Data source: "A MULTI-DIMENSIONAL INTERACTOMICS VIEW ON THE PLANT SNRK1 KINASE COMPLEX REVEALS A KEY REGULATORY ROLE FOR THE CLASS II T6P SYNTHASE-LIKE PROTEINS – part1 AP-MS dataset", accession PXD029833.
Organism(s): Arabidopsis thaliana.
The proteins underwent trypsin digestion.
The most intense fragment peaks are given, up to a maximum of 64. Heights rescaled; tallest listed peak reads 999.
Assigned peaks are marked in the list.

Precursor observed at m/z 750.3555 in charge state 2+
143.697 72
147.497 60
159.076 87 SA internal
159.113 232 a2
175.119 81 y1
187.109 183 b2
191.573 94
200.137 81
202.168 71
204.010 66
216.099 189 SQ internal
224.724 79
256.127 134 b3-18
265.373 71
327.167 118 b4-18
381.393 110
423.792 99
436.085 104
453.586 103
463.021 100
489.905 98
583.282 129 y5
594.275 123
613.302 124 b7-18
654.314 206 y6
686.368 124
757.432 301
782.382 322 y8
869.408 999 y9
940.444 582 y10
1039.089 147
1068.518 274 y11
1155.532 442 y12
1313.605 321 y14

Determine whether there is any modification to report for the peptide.
No, none to report.

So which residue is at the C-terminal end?
R = arginine.

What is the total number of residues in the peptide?
A total of 16 residues.

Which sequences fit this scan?
SVSASQASGAATSGYR (prob. 99%)

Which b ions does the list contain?
b2.

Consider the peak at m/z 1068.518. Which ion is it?
What appears at m/z 1068.518 is y11, namely the last 11 residues (QASGAATSGYR), charge 1+.